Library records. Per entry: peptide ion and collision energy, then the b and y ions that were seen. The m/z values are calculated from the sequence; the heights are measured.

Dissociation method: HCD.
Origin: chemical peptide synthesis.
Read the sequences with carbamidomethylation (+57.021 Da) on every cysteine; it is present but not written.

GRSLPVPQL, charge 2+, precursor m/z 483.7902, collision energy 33
132.1019 3 y(1)
214.1299 1 b(2)
256.1530 10 b(5)++
260.1605 6 y(2)
301.1619 2 b(3)
305.6872 1 b(6)++
354.2136 3 b(7)++
357.2133 32 y(3)
414.2459 9 b(4)
511.2987 7 b(5)
610.3671 100 b(6)
835.4785 6 b(8)

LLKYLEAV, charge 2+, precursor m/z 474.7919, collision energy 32
118.0863 100 y(1)
189.1234 35 y(2)
227.1754 11 b(2)
318.1660 3 y(3)
355.2704 5 b(3)
380.7338 2 b(6)++
431.2500 2 y(4)
518.3337 13 b(4)
594.3134 2 y(5)
631.4178 9 b(5)
722.4083 33 y(6)
760.4603 18 b(6)
831.4974 10 b(7)
835.4924 9 y(7)

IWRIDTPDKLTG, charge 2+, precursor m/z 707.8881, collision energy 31
177.0870 11 y(2)
290.1711 5 y(3)
300.1707 3 b(2)
393.2189 2 b(6)++
418.2660 6 y(4)
441.7452 3 b(7)++
456.2718 11 b(3)
533.2930 2 y(5)
563.3062 18 b(9)++
569.3558 4 b(4)
619.8482 96 b(10)++
630.3457 5 y(6)
670.3721 33 b(11)++
684.3828 49 b(5)
731.3934 6 y(7)
785.4304 68 b(6)
997.5101 100 b(8)
1125.6051 49 b(9)
1238.6892 3 b(10)

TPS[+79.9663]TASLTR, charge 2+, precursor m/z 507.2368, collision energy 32
175.1190 20 y(1)
199.1077 44 b(2)
276.1666 10 y(2)
366.1061 2 b(3)
389.2507 9 y(3)
456.7130 100 y(8)++
467.1537 3 b(4)
476.2827 47 y(4)
538.1909 1 b(5)
547.3198 46 y(5)
648.3675 53 y(6)
815.3658 21 y(7)

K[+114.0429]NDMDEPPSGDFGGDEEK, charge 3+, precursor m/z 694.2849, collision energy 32
147.1128 11 y(1)
276.1554 11 y(2)
357.1881 5 b(2)
359.6449 2 b(5)++
391.1718 3 y(7)++
405.1980 7 y(3)
424.1662 1 b(6)++
472.2150 6 b(3)
472.6925 3 b(7)++
520.2249 4 y(4)
569.2384 28 y(11)++
577.2464 10 y(5)
603.2555 10 b(4)
617.7648 100 y(12)++
634.2679 37 y(6)
718.2825 24 b(5)
781.3363 33 y(7)
847.3251 75 b(6)
896.3632 12 y(8)
944.3778 4 b(7)
953.3847 26 y(9)
1040.4167 38 y(10)
1137.4695 60 y(11)
1234.5222 6 y(12)

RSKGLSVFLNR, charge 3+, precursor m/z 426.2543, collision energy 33
175.1190 23 y(1)
215.1321 1 b(4)++
244.1404 2 b(2)
271.6741 4 b(5)++
275.1608 2 y(4)++
289.1619 15 y(2)
315.1901 4 b(6)++
364.7243 2 b(7)++
372.2354 7 b(3)
402.2459 43 y(3)
424.7531 2 y(7)++
429.2568 15 b(4)
542.3409 9 b(5)
549.3143 100 y(4)
629.3729 11 b(6)
648.3828 23 y(5)
728.4413 4 b(7)
735.4148 25 y(6)
848.4988 1 y(7)
875.5098 1 b(8)

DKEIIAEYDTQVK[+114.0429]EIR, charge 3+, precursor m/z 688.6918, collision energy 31
175.1190 28 y(1)
244.1292 26 b(2)
288.2030 37 y(2)
330.1954 8 y(4)++
373.1718 40 b(3)
379.7296 14 y(5)++
417.2456 36 y(3)
486.2558 42 b(4)
494.2827 16 y(7)++
551.7962 5 y(8)++
599.3399 30 b(5)
633.3279 12 y(9)++
659.3835 100 y(4)
670.3770 24 b(6)
733.3677 18 y(11)++
758.4519 90 y(5)
789.9097 11 y(12)++
799.4196 29 b(7)
846.4518 5 y(13)++
886.5105 42 y(6)
962.4829 5 b(8)
987.5582 45 y(7)
1077.5099 20 b(9)
1102.5851 36 y(8)
1178.5576 6 b(10)
1265.6484 21 y(9)
1306.6161 6 b(11)
1394.6910 8 y(10)
1405.6846 4 b(12)
1465.7281 7 y(11)

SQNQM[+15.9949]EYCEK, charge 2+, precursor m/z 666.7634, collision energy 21
147.1128 10 y(1)
216.0979 90 b(2)
276.1554 29 y(2)
330.1408 7 b(3)
436.1860 46 y(3)
458.1994 9 b(4)
559.2181 76 y(8)++
599.2494 25 y(4)
605.2348 9 b(5)
623.2474 8 y(9)++
728.2920 31 y(5)
875.3274 42 y(6)
897.3407 21 b(7)
1003.3859 26 y(7)
1057.3713 10 b(8)
1117.4288 100 y(8)
1186.4139 9 b(9)

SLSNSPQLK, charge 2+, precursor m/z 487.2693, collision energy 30
147.1128 6 y(1)
201.1234 29 b(2)
260.1969 5 y(2)
288.1554 3 b(3)
388.2554 2 y(3)
485.3082 28 y(4)
572.3402 16 y(5)
686.3832 14 y(6)
773.4152 100 y(7)

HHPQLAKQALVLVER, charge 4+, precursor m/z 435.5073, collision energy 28
175.1190 15 y(1)
250.6219 7 b(4)++
258.6606 9 y(4)++
275.1251 41 b(2)
304.1616 19 y(2)
307.1639 5 b(5)++
308.1949 3 y(5)++
337.8543 5 b(9)+++
342.6824 2 b(6)++
375.5490 9 b(10)+++
403.2299 65 y(3)
406.7299 1 b(7)++
408.5718 1 b(11)+++
470.7592 5 b(8)++
488.9681 2 y(13)+++
500.2365 8 b(4)
506.2778 22 b(9)++
516.3140 100 y(4)
528.3322 1 y(9)++
562.8198 41 b(10)++
612.3540 17 b(11)++
613.3205 9 b(5)
615.3824 41 y(5)
620.3928 2 y(11)++
668.8961 3 b(12)++
684.3576 15 b(6)
728.4665 3 y(6)
799.5036 3 y(7)
812.4526 3 b(7)
927.5622 1 y(8)

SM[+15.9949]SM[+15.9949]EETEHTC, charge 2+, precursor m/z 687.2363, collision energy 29
179.0485 16 y(1)
235.0747 79 b(2)
280.0962 23 y(2)
322.1067 19 b(3)
417.1551 28 y(3)
469.1421 9 b(4)
526.6866 4 y(8)++
546.1977 13 y(4)
547.6919 4 b(9)++
570.2026 14 y(9)++
598.1848 10 b(5)
643.7203 11 y(10)++
647.2454 37 y(5)
727.2273 5 b(6)
776.2880 28 y(6)
828.2750 2 b(7)
905.3306 39 y(7)
957.3176 2 b(8)
1052.3660 20 y(8)
1094.3765 4 b(9)
1139.3979 100 y(9)
1195.4242 3 b(10)

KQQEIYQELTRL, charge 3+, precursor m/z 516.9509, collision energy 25
132.1019 4 y(1)
251.6710 4 y(4)++
257.1608 2 b(2)
257.6346 3 b(4)++
288.2030 9 y(2)
314.1767 8 b(5)++
316.1923 1 y(5)++
380.2216 13 y(6)++
385.2194 6 b(3)
389.2507 41 y(3)
395.7083 13 b(6)++
459.7376 8 b(7)++
461.7533 15 y(7)++
502.3347 59 y(4)
514.2620 34 b(4)
518.2953 2 y(8)++
524.2589 11 b(8)++
627.3461 100 b(5)
631.3774 86 y(5)
709.3754 5 b(11)++
759.4359 37 y(6)
790.4094 28 b(6)
918.4680 7 b(7)
922.4993 7 y(7)
1047.5105 5 b(8)

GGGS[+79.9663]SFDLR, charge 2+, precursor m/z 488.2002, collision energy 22
115.0502 11 b(2)
172.0717 16 b(3)
175.1190 18 y(1)
288.2030 100 y(2)
319.1689 2 y(5)++
339.0700 7 b(4)
403.2299 37 y(3)
426.1021 2 b(5)
431.1787 10 y(7)++
459.6895 23 y(8)++
550.2984 50 y(4)
637.3304 46 y(5)
688.1974 23 b(7)
804.3287 12 y(6)
861.3502 7 y(7)

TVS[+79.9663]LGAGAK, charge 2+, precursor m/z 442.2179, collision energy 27
147.1128 10 y(1)
201.1234 48 b(2)
218.1499 3 y(2)
275.1714 13 y(3)
346.2085 8 y(4)
368.1217 6 b(3)
391.6940 9 y(8)++
403.2299 46 y(5)
516.3140 25 y(6)
683.3124 100 y(7)
782.3808 2 y(8)